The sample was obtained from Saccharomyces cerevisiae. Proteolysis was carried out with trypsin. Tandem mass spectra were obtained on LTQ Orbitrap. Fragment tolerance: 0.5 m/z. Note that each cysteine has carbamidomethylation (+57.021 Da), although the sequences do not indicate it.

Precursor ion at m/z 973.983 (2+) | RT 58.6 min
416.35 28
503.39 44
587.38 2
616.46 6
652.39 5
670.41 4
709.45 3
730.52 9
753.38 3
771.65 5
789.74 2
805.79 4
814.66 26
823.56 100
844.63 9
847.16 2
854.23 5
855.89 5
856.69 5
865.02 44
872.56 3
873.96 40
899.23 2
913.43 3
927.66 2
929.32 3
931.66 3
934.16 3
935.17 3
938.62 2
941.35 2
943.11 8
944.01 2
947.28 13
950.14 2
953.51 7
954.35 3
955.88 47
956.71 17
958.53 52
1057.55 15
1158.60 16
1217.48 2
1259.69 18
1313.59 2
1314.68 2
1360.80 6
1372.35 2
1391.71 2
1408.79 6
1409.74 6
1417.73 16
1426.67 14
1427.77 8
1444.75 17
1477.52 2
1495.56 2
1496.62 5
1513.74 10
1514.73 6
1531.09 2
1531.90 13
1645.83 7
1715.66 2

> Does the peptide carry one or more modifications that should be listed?
None.

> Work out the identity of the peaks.
y4 416.35 | y5 503.39 | b6 587.38 | y6 616.46 | b7-H2O 670.41 | y14 2+ 709.45 | y7 730.52 | y16-H2O 2+ 814.66 | y16 2+ 823.56 | y8 844.63 | y17-H2O 2+ 865.02 | b9-H2O 872.56 | y17 2+ 873.96 | y9 958.53 | y10 1057.55 | y11 1158.60 | y12 1259.69 | b13-H2O 1313.59 | y13 1360.80 | y14 1417.73 | b14-H2O 1426.67 | b14 1444.75 | b15-H2O 1513.74 | b15 1531.90 | y16 1645.83

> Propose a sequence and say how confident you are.
#1 VTTPMGTTTVNNNISPSGR - high, 99%

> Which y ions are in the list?
y4, y5, y6, y7, y8, y9, y10, y11, y12, y13, y14, y16 and y17.

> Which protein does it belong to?
Transcriptional regulatory protein SIN3 (SIN3, P22579), residues 302 to 320.